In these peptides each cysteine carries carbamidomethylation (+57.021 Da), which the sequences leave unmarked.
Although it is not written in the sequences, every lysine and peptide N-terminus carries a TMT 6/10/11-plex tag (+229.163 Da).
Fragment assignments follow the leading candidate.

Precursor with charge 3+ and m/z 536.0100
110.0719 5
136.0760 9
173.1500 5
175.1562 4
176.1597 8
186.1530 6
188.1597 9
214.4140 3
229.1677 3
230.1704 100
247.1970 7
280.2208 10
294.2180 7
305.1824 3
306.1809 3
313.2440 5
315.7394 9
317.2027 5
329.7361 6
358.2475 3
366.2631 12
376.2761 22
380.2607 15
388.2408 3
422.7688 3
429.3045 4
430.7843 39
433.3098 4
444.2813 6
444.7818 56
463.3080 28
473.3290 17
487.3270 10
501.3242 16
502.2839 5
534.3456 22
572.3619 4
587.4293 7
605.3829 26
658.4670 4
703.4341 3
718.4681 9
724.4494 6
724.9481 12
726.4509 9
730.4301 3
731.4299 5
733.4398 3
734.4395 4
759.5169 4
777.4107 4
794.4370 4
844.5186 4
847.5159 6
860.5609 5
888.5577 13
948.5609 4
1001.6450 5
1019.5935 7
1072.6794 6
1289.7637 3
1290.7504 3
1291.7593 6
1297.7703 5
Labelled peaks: y1 = 376.28 | y2 = 463.31 | y3 = 534.35 | y4 = 605.38 | y5 = 718.47 | y6 = 847.52 | y7 = 948.56 | y8 = 1019.59 | b1 = 587.43 | b1++ = 294.22 | b2 = 658.47 | b2++ = 329.74 | b3 = 759.52 | b3++ = 380.26 | b4 = 888.56 | b4++ = 444.78 | b5 = 1001.65 | b5++ = 501.32 | b6 = 1072.68 | b7++ = 572.36 | a4 = 860.56 | intact tag = 230.17
Interpretation: KATEIAASK, 0.99
PTMs: only the fixed ones | Monoisotopic mass: 1605.0070 Da | Intensity explained: 58% | Bonds covered: 8 of 8 | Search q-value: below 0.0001 | Source protein: Nascent polypeptide-associated complex subunit alpha, muscle-specific form (Naca, P70670) | Protein positions: 918-926 | Species: Mus musculus

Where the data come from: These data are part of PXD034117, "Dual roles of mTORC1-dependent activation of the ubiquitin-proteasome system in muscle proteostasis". The sample is from Mus musculus. Sample details: material: skeletal muscle. The proteins had been digested by trypsin. Mass spectrometer used: Q Exactive HF.